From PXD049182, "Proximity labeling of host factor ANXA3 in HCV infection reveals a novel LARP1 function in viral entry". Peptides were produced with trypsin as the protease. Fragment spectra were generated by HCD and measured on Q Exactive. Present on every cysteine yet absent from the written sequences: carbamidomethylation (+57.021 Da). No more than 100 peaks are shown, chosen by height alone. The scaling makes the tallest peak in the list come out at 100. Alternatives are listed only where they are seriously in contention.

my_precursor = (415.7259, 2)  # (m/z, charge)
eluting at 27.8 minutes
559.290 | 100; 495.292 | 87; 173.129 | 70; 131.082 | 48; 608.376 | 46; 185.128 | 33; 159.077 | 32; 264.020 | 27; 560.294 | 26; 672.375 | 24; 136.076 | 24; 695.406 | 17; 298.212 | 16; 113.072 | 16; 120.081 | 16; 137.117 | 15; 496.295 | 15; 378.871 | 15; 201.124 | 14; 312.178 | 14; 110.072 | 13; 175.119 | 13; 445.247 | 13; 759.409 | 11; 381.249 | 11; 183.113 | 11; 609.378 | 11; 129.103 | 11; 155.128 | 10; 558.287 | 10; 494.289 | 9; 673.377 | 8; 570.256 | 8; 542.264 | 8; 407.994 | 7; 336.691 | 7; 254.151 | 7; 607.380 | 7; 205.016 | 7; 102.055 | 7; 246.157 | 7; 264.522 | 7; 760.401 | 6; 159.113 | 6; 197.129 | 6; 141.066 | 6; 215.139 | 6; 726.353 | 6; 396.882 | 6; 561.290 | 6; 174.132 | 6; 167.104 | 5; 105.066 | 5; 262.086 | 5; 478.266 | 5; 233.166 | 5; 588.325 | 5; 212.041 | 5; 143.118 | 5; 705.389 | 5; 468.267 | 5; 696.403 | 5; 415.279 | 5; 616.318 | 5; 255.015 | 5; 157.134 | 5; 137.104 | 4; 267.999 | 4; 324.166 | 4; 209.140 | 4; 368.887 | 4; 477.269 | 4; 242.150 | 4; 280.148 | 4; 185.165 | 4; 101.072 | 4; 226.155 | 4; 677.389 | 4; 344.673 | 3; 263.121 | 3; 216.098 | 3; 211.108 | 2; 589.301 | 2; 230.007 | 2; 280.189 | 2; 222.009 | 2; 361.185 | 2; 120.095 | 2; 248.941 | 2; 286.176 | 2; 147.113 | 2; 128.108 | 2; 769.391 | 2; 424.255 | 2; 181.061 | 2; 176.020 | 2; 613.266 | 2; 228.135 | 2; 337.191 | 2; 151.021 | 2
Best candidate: ASINM(ox)LR(+10)
Match confidence: 99%
Monoisotopic mass: 829.4355 Da; Precursor mass error: +2.1 ppm; Bond coverage: 6 of 6; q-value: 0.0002; Source protein: Large ribosomal subunit protein uL30 (RPL7, P18124); Protein positions: 128-134; Residues whose order the peaks leave open: none
Peak labels: 131.082 a2+; 141.066 b2-H2O+; 159.077 b2+; 185.128 y1+; 254.151 b3-H2O+; 280.148 y4++; 298.212 y2+; 336.691 y5++; 337.191 y5++ 13C; 381.249 y3-CH4SO+; 445.247 y3+; 495.292 y4-CH4SO+; 496.295 y4-CH4SO+ 13C; 542.264 y4-NH3+; 559.290 y4+; 560.294 y4+ 13C; 608.376 y5-CH4SO+; 609.378 y5-CH4SO+ 13C; 672.375 y5+; 673.377 y5+ 13C; 695.406 y6-CH4SO+; 759.409 y6+